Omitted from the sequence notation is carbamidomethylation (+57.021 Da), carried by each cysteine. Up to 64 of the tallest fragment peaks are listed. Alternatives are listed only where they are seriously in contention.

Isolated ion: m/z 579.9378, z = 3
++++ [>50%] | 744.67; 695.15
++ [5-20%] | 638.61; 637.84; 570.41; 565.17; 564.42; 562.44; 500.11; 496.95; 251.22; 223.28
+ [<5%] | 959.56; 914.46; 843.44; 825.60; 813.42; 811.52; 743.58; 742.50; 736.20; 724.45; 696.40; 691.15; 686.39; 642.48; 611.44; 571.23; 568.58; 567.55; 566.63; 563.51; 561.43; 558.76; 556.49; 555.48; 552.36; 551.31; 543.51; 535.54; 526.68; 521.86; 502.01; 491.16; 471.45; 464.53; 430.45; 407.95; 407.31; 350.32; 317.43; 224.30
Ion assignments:
* 223.28 = a2
* 251.22 = b2
* 350.32 = b3
* 407.31 = y6++
* 496.95 = y12+++
* 500.11 = y8++
* 551.31 = y13+++
* 564.42 = y9++
* 570.41 = y4-NH3
* 637.84 = y10++
* 695.15 = y11++
* 744.67 = y12++
Potential peptides:
1. SYVNFEANPEHFQR, almost certain, 99%
PTMs: none | Formula: C78H108N22O24 | Mass error: +0.5 ppm | Intensity explained: 71% | Bond coverage: 7 of 13 | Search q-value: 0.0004 | Observed mass: 1736.792 Da | Order taken from the database: A7-N8, P9-R14

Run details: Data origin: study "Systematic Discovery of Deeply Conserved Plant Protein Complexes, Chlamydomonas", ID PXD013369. Sampled organism(s): Chlamydomonas reinhardtii. Experimental condition: run type: fraction series; material: whole cells; fraction: 50. Proteolysis: trypsin. These are CID spectra. Fragment m/z values are accurate only to about 0.5.